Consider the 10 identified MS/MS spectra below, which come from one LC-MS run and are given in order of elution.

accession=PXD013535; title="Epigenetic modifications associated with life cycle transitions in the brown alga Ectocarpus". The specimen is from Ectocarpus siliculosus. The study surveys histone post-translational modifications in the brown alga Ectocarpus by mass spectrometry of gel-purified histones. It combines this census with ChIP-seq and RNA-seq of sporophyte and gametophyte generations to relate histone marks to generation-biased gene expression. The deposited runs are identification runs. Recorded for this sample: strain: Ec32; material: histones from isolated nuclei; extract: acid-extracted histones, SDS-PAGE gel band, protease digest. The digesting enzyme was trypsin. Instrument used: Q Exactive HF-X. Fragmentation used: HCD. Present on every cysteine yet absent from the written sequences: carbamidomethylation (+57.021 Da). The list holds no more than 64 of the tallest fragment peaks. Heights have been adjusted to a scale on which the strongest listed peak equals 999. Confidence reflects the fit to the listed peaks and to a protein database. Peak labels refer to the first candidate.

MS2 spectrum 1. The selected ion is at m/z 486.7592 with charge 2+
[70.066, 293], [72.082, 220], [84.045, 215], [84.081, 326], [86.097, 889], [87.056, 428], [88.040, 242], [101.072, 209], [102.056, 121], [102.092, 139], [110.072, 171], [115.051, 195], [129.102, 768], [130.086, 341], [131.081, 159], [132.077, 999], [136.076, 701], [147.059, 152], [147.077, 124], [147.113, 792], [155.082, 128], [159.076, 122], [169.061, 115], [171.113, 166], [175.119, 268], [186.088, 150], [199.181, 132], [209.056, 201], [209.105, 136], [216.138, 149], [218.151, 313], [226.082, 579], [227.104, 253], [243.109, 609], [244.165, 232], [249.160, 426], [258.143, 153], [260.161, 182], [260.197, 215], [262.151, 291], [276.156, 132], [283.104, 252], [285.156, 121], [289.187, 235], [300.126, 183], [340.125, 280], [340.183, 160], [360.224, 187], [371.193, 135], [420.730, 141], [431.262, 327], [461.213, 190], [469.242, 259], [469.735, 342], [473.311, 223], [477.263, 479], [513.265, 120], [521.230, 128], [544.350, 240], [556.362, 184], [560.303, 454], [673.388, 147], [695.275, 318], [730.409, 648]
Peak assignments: 147.113 [y(1)+ +K]; 218.151 [y(2)+ +A]; 289.187 [y(3)+ +A]; 360.224 [y(4)+ +A]; 431.262 [y(5)+ +A]; 560.303 [y(6)+ +E]; 673.388 [y(7)+ +I]; 730.409 [y(8)+ +G]; 243.109 [b(2)+ +NQ]; 129.102 [y(1)-H2O+]; 130.086 [y(1)-NH3+]; 420.730 [y(9)-H2O++]; 226.082 [b(2)-NH3+]; 283.104 [b(3)-NH3+]; 87.056 [a(1)+]; 285.156 [internal-AAAA]; 371.193 [internal-GIEA]; 84.045 [E-H2O immonium]; 84.081 [K-NH3 immonium]; 86.097 [L/I immonium]; 101.072 [Q immonium]; 102.056 [E immonium]
Best match: NQGIEAAAAK [99%]
Bonds covered: 8 of 9

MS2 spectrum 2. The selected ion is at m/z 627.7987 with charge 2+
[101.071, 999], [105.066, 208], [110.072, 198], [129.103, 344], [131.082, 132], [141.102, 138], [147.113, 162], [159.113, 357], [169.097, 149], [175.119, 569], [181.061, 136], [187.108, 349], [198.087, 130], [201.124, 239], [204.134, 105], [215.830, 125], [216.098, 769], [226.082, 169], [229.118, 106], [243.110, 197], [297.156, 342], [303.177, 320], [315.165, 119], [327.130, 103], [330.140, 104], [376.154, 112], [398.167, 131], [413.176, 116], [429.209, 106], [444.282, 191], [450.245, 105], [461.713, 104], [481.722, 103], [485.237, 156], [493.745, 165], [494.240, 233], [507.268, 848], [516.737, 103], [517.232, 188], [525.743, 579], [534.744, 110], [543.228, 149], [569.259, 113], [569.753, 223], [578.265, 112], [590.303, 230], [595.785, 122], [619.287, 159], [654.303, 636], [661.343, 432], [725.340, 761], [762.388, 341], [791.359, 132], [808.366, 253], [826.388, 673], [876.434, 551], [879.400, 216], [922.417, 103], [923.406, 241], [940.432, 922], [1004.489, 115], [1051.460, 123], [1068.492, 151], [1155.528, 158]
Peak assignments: 175.119 [y(1)+ +R]; 303.177 [y(2)+ +Q]; 450.245 [y(3)+ +F]; 507.268 [y(4)+ +G]; 654.303 [y(5)+ +M(ox)]; 725.340 [y(6)+ +A]; 826.388 [y(7)+ +T]; 940.432 [y(8)+ +N]; 1068.492 [y(9)+ +Q]; 534.744 [y(9)++]; 1155.528 [y(10)+ +S]; 578.265 [y(10)++]; 187.108 [b(2)+ +VS]; 315.165 [b(3)+ +Q]; 429.209 [b(4)+ +N]; 590.303 [y(5)-CH4SO+]; 661.343 [y(6)-CH4SO+]; 762.388 [y(7)-CH4SO+]; 876.434 [y(8)-CH4SO+]; 922.417 [y(8)-H2O+]; 923.406 [y(8)-NH3+]; 461.713 [y(8)-H2O++]; 1004.489 [y(9)-CH4SO+]; 1051.460 [y(9)-NH3+]; 525.743 [y(9)-H2O++]; 569.259 [y(10)-H2O++]; 569.753 [y(10)-NH3++]; 169.097 [b(2)-H2O+]; 297.156 [b(3)-H2O+]; 159.113 [a(2)+]; 619.287 [precursor-NH3++]; 198.087 [internal-SQ-H2O]; 216.098 [internal-SQ]; 243.110 [internal-QN]; 330.140 [internal-SQN]; 101.071 [Q immonium]
Best match: VSQNTAM(ox)GFQR [99%]
Bonds covered: 10 of 10

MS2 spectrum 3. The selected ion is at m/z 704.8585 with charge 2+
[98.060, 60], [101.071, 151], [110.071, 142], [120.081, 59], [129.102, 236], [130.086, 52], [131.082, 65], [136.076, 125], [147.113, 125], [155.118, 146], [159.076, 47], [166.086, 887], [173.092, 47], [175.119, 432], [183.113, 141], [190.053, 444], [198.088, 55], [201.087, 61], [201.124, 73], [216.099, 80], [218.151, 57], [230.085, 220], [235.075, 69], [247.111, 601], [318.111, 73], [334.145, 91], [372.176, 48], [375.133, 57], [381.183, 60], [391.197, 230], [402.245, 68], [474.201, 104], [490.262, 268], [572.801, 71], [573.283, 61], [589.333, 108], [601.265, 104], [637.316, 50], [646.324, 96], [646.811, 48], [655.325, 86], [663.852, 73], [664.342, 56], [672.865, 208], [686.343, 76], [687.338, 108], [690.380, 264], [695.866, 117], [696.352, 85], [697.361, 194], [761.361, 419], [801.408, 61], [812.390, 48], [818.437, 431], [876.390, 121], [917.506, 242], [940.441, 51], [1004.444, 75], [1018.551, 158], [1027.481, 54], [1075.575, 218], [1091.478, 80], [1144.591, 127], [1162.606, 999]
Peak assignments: 175.119 [y(1)+ +R]; 391.197 [y(3)+ +TD]; 490.262 [y(4)+ +V]; 589.333 [y(5)+ +V]; 690.380 [y(6)+ +T]; 818.437 [y(7)+ +Q]; 917.506 [y(8)+ +V]; 1018.551 [y(9)+ +T]; 1075.575 [y(10)+ +G]; 1162.606 [y(11)+ +S]; 655.325 [y(12)++ +M(ox)]; 247.111 [b(2)+ +VM(ox)]; 334.145 [b(3)+ +S]; 801.408 [y(7)-NH3+]; 1144.591 [y(11)-H2O+]; 572.801 [y(11)-H2O++]; 646.324 [y(12)-H2O++]; 646.811 [y(12)-NH3++]; 183.113 [b(2)-CH4SO+]; 474.201 [b(5)-H2O+]; 696.352 [precursor-NH3++]; 131.082 [internal-GT-CO]; 159.076 [internal-GT]; 201.124 [internal-TV]; 235.075 [internal-M(ox)S]; 101.071 [Q immonium]
Best match: VM(ox)SGTVQTVVTDR [99%]
Bonds covered: 11 of 12

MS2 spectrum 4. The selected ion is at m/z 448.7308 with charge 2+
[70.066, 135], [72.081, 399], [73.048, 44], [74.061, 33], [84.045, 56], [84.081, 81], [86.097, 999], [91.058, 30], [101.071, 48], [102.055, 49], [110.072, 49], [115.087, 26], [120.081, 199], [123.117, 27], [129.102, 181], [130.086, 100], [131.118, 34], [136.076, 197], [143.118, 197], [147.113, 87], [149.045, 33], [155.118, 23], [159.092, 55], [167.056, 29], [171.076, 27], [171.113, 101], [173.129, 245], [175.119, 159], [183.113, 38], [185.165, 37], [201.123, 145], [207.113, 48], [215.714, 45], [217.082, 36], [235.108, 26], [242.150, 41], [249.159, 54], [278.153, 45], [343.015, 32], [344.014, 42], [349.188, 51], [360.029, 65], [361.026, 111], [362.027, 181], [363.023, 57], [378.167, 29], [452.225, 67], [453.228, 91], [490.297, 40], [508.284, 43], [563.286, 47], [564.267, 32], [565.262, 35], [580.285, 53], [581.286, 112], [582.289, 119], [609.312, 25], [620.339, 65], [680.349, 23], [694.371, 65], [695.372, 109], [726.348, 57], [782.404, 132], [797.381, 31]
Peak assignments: 147.113 [y(1)+ +K]; 278.153 [y(2)+ +M]; 349.188 [y(3)+ +A]; 563.286 [y(5)+ +DV]; 726.348 [y(6)+ +Y]; 797.381 [y(7)+ +A]; 171.113 [b(2)+ +VA]; 129.102 [y(1)-H2O+]; 130.086 [y(1)-NH3+]; 143.118 [a(2)+]; 378.167 [internal-YDV]; 72.081 [V immonium]; 84.081 [K-NH3 immonium]; 136.076 [Y immonium]
Best match: VAYDVAMK [99%]
Bonds covered: 6 of 7

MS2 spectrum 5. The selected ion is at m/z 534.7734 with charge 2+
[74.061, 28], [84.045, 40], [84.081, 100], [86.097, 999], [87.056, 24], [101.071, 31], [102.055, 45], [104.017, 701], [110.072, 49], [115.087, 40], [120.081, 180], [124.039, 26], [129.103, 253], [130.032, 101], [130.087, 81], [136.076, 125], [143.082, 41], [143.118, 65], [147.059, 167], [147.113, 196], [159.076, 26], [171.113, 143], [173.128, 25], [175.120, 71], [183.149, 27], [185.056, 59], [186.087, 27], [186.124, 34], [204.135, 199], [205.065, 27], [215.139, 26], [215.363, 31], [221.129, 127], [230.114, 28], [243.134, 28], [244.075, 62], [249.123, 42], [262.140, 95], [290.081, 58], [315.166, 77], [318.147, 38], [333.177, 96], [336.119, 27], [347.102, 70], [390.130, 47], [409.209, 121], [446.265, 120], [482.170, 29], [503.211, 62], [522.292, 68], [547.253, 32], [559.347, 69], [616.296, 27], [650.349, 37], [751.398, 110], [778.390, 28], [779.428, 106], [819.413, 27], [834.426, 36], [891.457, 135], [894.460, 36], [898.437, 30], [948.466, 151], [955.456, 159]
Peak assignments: 147.113 [y(1)+ +K]; 262.140 [y(2)+ +D]; 409.209 [y(3)+ +F]; 522.292 [y(4)+ +I]; 650.349 [y(5)+ +Q]; 751.398 [y(6)+ +T]; 898.437 [y(7)+ +M(ox)]; 955.456 [y(8)+ +G]; 171.113 [b(2)+ +IG]; 318.147 [b(3)+ +M(ox)]; 547.253 [b(5)+ +TQ]; 129.103 [y(1)-H2O+]; 130.087 [y(1)-NH3+]; 891.457 [y(8)-CH4SO+]; 143.118 [a(2)+]; 74.061 [T immonium]; 84.045 [Q-NH3 immonium]; 84.081 [K-NH3 immonium]; 86.097 [L/I immonium]; 101.071 [Q immonium]; 120.081 [F immonium]
Best match: IGM(ox)TQIFDK [99%]
Bonds covered: 8 of 8

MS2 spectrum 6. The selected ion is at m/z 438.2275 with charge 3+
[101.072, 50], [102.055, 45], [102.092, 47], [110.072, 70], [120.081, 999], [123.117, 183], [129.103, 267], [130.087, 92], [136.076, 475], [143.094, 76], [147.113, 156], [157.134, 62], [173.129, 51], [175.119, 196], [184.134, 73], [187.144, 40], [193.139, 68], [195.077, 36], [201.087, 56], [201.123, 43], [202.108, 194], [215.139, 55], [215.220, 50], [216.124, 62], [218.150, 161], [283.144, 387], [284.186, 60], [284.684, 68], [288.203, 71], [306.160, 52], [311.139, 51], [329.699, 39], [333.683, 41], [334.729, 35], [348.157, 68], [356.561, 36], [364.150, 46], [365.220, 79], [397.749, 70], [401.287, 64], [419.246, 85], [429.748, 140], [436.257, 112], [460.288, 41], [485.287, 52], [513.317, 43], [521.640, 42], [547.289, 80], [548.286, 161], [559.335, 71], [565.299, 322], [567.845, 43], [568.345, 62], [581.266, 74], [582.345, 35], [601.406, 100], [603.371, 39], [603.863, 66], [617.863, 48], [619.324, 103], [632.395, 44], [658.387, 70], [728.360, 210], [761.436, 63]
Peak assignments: 175.119 [y(1)+ +R]; 306.160 [y(2)+ +M]; 419.246 [y(3)+ +I]; 548.286 [y(4)+ +E]; 619.324 [y(5)+ +A]; 201.123 [b(2)+ +VT]; 581.266 [b(5)+ +HDQ]; 173.129 [a(2)+]; 101.072 [Q immonium]; 102.055 [E immonium]; 110.072 [H immonium]
Best match: VTHDQLAEIMR [90%]
Bonds covered: 7 of 10
Apparently also in the isolation window: FYEAFAK, charge 2, m/z 438.22; its peaks: 147.113 [y(1)+]; 218.150 [y(2)+]; 311.139 [b(2)+]; 365.220 [y(3)+]; 436.257 [y(4)+]; 565.299 [y(5)+]; 728.360 [y(6)+]

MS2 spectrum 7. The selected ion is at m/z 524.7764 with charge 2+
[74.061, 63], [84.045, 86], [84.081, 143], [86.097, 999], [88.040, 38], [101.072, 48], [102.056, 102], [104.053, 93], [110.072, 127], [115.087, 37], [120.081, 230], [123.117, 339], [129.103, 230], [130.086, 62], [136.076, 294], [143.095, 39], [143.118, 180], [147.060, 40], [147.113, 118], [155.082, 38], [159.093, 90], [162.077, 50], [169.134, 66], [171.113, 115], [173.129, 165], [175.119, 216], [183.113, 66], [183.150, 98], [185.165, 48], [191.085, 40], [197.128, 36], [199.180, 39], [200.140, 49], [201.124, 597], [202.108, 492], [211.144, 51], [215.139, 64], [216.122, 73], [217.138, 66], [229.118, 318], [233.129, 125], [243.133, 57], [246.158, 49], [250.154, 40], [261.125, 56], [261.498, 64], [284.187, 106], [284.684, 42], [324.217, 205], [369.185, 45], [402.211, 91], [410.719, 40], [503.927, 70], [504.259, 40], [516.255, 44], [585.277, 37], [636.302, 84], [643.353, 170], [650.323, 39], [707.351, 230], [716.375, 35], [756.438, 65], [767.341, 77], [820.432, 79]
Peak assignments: 175.119 [y(1)+ +R]; 650.323 [y(5)+]; 707.351 [y(6)+ +G]; 820.432 [y(7)+ +L]; 410.719 [y(7)++]; 229.118 [b(2)+ +DL]; 643.353 [y(6)-CH4SO+]; 756.438 [y(7)-CH4SO+]; 402.211 [y(7)-NH3++]; 88.040 [a(1)+]; 201.124 [a(2)+]; 516.255 [precursor-NH3++]; 84.045 [Q-NH3 immonium]; 86.097 [L/I immonium]; 101.072 [Q immonium]; 104.053 [M immonium]
Best match: DLLGSQM(ox)IR [98%]
Bonds covered: 4 of 8

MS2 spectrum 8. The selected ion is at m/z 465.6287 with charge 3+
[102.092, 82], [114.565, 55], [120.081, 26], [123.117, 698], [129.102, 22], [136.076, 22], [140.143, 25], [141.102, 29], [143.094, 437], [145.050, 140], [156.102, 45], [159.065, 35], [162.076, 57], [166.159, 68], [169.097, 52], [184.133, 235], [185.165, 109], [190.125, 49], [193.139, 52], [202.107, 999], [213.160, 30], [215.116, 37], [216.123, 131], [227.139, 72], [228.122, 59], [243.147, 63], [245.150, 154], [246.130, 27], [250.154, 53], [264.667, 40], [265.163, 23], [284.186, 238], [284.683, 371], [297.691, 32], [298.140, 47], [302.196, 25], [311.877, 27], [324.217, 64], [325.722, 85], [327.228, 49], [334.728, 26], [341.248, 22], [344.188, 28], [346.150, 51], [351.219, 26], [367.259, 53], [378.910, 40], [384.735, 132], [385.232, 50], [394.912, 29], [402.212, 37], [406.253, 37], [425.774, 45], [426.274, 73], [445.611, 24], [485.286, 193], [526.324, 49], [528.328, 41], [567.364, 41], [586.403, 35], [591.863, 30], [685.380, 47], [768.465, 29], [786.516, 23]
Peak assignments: 586.403 [y(5)+]; 786.516 [y(7)+ +TV]; 591.863 [y(11)++]; 394.912 [y(11)+++]; 213.160 [b(2)+ +IV]; 129.102 [y(1)-H2O+]; 334.728 [y(6)-NH3++]; 185.165 [a(2)+]
Best match: IVPAEVTVGLLRK [90%]
Bonds covered: 3 of 12

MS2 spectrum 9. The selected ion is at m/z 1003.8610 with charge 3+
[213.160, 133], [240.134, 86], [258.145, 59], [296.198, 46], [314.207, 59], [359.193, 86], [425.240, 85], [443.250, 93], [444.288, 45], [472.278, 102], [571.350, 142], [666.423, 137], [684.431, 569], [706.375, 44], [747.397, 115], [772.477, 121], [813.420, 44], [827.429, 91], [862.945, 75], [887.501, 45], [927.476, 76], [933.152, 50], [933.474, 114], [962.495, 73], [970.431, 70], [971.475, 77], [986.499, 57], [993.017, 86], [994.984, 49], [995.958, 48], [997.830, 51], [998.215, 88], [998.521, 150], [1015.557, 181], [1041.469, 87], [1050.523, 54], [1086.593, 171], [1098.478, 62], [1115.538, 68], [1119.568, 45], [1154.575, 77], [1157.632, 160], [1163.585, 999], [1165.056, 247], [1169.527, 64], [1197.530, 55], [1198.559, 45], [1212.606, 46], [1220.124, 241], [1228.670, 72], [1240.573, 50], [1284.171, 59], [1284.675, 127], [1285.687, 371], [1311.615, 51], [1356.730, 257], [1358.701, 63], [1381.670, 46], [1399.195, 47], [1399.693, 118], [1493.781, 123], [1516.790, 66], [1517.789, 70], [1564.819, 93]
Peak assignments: 772.477 [y(7)+]; 887.501 [y(8)+ +D]; 1015.557 [y(10)+ +GA]; 1086.593 [y(11)+ +A]; 1157.632 [y(12)+ +A]; 1228.670 [y(13)+ +A]; 1285.687 [y(14)+ +G]; 1356.730 [y(15)+ +A]; 1493.781 [y(16)+ +H]; 747.397 [y(16)++]; 1564.819 [y(17)+ +A]; 993.017 [y(21)++]; 1050.523 [y(22)++ +D]; 1163.585 [y(24)++ +PE]; 1220.124 [y(25)++ +L]; 1284.171 [y(26)++ +K]; 1399.195 [y(28)++ +TE]; 213.160 [b(2)+ +VL]; 314.207 [b(3)+ +T]; 443.250 [b(4)+ +E]; 571.350 [b(5)+ +K]; 684.431 [b(6)+ +L]; 1516.790 [b(14)+]; 827.429 [b(15)++ +H]; 862.945 [b(16)++ +A]; 962.495 [b(19)++ +GAA]; 1119.568 [b(23)++]; 998.521 [y(10)-NH3+]; 1154.575 [y(24)-H2O++]; 296.198 [b(3)-H2O+]; 425.240 [b(4)-H2O+]; 666.423 [b(6)-H2O+]; 240.134 [internal-EK-H2O]; 258.145 [internal-EK]; 359.193 [internal-TEK]; 472.278 [internal-LTEK]; 1284.675 [y(26)++ 13C]; 1399.693 [y(28)++ 13C]; 1517.789 [b(14)+ 13C]
Best match: VLTEKLPEDYASVAHAGAAAGADLAQSVVR [99%]
Bonds covered: 17 of 29

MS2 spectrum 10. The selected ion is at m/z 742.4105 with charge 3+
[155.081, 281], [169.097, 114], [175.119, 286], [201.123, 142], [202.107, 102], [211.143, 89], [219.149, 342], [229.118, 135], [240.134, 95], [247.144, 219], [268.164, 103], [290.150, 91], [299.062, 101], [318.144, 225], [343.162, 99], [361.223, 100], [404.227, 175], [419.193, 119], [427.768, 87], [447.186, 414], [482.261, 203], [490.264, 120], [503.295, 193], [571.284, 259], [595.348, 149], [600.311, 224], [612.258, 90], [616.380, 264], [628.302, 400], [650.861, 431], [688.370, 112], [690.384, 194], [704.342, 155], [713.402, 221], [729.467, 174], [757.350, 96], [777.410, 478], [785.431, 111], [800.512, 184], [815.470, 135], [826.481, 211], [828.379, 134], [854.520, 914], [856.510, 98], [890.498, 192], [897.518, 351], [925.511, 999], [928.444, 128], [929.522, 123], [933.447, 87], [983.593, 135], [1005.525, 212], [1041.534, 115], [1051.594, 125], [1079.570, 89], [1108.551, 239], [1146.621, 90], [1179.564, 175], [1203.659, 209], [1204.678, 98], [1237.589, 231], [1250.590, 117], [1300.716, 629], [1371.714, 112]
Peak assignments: 854.520 [y(8)+]; 427.768 [y(8)++]; 983.593 [y(9)+ +E]; 1146.621 [y(10)+ +Y]; 1203.659 [y(11)+ +G]; 1300.716 [y(12)+ +P]; 650.861 [y(12)++]; 571.284 [b(5)+]; 628.302 [b(6)+ +G]; 925.511 [b(9)+ +IIA]; 1079.570 [b(11)+ +PG]; 1371.714 [b(13)+ +YE]; 1005.525 [b(10)-NH3+]; 600.311 [a(6)+]; 897.518 [a(9)+]; 1051.594 [a(11)+]; 240.134 [internal-PAA]; 318.144 [internal-PGY]; 343.162 [internal-VADG]; 447.186 [internal-PGYE]; 482.261 [internal-PAALE]; 595.348 [internal-PAALEI]
Best match: REVADGIIAPGYEPAALEILK [90%]
Bonds covered: 7 of 20